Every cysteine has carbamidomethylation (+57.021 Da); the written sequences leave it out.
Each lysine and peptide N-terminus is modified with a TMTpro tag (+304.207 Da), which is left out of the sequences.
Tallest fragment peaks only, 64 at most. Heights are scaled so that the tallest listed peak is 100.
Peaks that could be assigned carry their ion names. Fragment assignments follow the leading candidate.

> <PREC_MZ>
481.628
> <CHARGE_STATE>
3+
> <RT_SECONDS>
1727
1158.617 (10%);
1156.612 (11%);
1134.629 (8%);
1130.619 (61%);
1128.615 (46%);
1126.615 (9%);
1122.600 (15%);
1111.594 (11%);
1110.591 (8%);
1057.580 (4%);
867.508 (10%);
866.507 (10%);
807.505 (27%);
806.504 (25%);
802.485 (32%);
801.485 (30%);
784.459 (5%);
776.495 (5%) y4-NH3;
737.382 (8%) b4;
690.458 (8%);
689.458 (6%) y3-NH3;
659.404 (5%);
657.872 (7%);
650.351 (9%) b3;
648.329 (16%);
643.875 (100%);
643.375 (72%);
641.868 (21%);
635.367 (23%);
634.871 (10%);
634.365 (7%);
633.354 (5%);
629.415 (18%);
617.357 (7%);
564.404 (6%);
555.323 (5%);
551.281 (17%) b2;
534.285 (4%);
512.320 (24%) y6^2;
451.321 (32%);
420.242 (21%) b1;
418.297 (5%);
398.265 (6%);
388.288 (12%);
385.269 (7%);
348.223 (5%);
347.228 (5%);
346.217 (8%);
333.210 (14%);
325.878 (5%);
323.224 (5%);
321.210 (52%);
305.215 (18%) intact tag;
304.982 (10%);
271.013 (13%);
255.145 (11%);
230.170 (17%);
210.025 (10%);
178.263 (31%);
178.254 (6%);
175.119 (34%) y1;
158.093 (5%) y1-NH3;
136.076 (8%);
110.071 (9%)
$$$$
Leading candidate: DMVSVKR (90%)
Modified residues: only the fixed ones | Elemental formula: C50[13C]14H113N13[15N]4O17S | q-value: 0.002 | From protein: Glycine--tRNA ligase (Gars1, Q9CZD3) | Taxon: Mus musculus | Measured neutral mass: 1441.862 Da

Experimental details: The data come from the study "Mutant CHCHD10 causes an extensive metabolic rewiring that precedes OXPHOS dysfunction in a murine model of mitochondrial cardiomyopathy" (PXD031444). Sample species: Mus musculus. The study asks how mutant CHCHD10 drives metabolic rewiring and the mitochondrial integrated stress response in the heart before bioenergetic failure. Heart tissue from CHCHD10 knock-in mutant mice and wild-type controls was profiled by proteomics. The sample: material: heart. Protease: trypsin. The peptide ions were fragmented by HCD; the mass spectrometer was Orbitrap Fusion Lumos.